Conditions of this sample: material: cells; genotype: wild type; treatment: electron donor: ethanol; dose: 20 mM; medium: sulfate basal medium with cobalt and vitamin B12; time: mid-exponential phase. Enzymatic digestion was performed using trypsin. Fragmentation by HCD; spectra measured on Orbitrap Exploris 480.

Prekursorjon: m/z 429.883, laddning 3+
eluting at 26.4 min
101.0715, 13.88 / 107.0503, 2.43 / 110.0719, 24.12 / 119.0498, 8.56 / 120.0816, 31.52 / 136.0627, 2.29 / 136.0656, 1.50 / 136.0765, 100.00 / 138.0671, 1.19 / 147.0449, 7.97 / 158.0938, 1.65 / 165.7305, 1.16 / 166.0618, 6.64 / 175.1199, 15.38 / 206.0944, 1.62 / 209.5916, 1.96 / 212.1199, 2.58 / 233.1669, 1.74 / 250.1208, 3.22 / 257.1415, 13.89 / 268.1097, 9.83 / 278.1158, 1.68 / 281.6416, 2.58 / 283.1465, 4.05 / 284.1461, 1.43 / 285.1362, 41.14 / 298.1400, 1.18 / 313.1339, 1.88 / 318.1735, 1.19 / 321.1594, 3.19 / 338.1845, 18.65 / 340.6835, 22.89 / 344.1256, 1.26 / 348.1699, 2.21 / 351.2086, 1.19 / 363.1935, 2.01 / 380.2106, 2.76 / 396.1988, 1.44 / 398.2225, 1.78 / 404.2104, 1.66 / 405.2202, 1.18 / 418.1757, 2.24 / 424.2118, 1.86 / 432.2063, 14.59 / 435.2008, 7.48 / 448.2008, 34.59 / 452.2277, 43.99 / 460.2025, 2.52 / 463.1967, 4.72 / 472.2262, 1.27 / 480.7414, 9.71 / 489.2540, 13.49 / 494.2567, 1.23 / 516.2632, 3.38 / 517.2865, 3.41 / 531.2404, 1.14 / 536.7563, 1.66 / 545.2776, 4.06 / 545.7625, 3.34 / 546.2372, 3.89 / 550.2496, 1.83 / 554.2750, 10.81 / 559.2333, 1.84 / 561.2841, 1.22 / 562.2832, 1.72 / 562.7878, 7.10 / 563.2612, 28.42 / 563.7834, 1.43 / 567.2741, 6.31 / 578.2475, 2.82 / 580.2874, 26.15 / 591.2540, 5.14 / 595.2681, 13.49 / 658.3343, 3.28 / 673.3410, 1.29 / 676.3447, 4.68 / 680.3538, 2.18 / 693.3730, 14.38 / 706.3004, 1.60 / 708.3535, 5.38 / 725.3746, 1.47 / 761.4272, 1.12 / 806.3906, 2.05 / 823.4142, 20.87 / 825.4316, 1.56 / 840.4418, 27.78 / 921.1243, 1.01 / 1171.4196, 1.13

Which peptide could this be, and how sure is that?
YFHFLQNYR (0.99)

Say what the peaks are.
imm(Q) at 101.07; imm(H) at 110.07; imm(F) at 120.08; imm(Y) at 136.08; y1-17 at 158.09; y1 at 175.12; int(NY-28) at 250.12; int(FH-28) at 257.14; int(NY) at 278.12; a2 at 283.15; int(FH) at 285.14; b4^2 at 298.14; y2-17 at 321.16; y2 at 338.18; int(HFL) at 398.22; p-17^3 at 424.21; int(FHF) at 432.21; y3-17 at 435.20; b3 at 448.20; y3 at 452.23; y7-17^2 at 480.74; y7^2 at 489.25; y8-17^2 at 554.28; y8^2 at 562.79; y4-17 at 563.26; a4 at 567.27; y4 at 580.29; b4 at 595.27; y5-17 at 676.34; y5 at 693.37; b5 at 708.35; y6-17 at 823.41; y6 at 840.44

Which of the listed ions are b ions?
b3, b4 and b5.